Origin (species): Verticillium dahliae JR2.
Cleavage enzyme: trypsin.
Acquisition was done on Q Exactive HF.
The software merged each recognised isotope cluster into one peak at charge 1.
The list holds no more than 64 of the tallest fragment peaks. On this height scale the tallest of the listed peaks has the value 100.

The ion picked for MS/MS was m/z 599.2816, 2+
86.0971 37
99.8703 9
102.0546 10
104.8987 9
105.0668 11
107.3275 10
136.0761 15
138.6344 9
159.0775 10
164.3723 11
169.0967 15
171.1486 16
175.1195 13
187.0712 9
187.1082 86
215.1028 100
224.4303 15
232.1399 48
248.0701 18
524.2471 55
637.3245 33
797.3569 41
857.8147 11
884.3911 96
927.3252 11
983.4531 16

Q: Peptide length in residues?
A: The peptide has 10 residues.

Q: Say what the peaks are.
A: y1+ (175.12) | y2+ (232.14) | y4+ (524.25) | y5+ (637.32) | y6+ (797.36) | y7+ (884.39) | y8+ (983.45) | b2+ (215.10) | a2+ (187.11) | EG-CO internal (159.08) | EG internal (187.07) | SC(cam) internal (248.07) | imm. L/I (86.10) | imm. E (102.05) | imm. Y (136.08)

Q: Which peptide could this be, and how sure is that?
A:
  VDVSC(cam)IYEGR | secure

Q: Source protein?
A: Uncharacterized protein (VDGE_09003, A0A444S5K4), residues 340 to 349 (not unique: other genes encoding it, 1).

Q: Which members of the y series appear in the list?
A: y1, y2, y4, y5, y6, y7 and y8.

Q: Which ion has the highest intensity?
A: The peak at m/z 215.1028 is assigned to b2+, which represents the first 2 residues (VD), charge 1+.